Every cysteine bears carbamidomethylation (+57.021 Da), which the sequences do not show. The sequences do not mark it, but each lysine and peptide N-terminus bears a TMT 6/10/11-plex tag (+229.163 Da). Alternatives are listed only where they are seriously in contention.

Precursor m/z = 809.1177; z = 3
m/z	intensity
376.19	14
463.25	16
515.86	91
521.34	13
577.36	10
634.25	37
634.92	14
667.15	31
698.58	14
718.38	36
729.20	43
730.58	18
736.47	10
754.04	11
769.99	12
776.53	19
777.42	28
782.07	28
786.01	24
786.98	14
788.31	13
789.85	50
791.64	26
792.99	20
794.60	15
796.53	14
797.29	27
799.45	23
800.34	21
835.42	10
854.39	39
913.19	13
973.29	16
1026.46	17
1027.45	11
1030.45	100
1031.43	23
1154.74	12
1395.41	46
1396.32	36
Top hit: SN[Deamidated]SPLPSIQLQPQSPSASK (highly likely, 90%)
Formula: C100[13C]8H179N25[15N]2O35 | Calculated monoisotopic mass: 2424.3266 Da | Share of listed intensity explained: 45% | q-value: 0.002 | Residues the ladder does not order: S1-L5, P6-I8, Q9-L10, P12-S14, P15-A17
Matched peaks: 376.19 y1 | 463.25 y2 | 718.38 y5 | 1030.45 y8 | 515.86 y8++ | 729.20 b5 | 1026.46 b8 | 634.25 b10++ | 698.58 b11++ | 854.39 b14++ | 788.31 y6-NH3 | 1027.45 b8 13C | 1031.43 y8 13C

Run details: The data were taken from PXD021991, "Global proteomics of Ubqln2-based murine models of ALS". Species listed for the study: Homo sapiens and Mus musculus. Sample details: material: hippocampus; tmt channels: Ubqln2 knockout and wild type littermates mixed; method: TMT10-plex SPS-MS3, Orbitrap Fusion; fraction: 8. Proteolysis was carried out with trypsin. Fragmented by CID. Fragments were measured at unit resolution, so match them within 0.5 m/z.